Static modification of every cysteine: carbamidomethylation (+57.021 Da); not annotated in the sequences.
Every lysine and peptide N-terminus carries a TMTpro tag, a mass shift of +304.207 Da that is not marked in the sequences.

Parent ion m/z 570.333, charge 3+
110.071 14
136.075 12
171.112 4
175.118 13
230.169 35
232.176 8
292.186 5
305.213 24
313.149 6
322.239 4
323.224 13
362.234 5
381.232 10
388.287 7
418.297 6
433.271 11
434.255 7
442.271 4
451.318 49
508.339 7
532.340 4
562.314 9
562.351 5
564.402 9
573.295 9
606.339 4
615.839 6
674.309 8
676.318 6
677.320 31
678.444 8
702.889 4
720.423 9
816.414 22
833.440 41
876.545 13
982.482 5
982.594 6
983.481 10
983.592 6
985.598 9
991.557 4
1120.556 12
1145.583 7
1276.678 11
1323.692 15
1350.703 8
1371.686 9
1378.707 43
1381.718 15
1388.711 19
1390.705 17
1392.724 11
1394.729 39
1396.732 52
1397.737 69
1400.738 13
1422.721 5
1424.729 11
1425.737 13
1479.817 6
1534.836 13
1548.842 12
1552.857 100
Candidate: QERDPTNIK (firm)
Mods: only the fixed ones; Elemental formula: C61[13C]14H127N17[15N]4O23; Matched intensity: 21%; Backbone bonds with an ion: 6 of 8; Neutral mass: 1707.977 Da; Specificity: one end was not made by the enzyme
Assigned peaks: 305.213 intact tag, 433.271 b1, 451.318 y1, 562.314 b2, 564.402 y2, 573.295 b7^2, 678.444 y3, 816.414 b4-NH3, 833.440 b4, 876.545 y5, 1145.583 b7

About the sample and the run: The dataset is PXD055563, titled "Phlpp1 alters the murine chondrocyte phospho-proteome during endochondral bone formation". The sample comes from Mus musculus. The study asks whether the phosphatases Phlpp1 and Phlpp2 regulate endochondral ossification and how their loss changes chondrocyte signaling. Chondrocytes from wild type, Phlpp1-/-, Phlpp2-/- and Phlpp1/2 double knockout mice were profiled by TMTpro-multiplexed total and phospho-proteomics, alongside transcriptomics. Cell lysis in SDS/TEAB, S-trap trypsin digestion, TMTpro labelling, basic pH fractionation into 12 concatenated fractions; part analysed as total proteome, rest Fe-NTA phosphopeptide enriched; nanoLC C18 120 min gradient, Orbitrap Eclipse DDA. The sample: material: chondrocytes; extract: total protein (unenriched); fraction: 12. Proteins were digested with trypsin.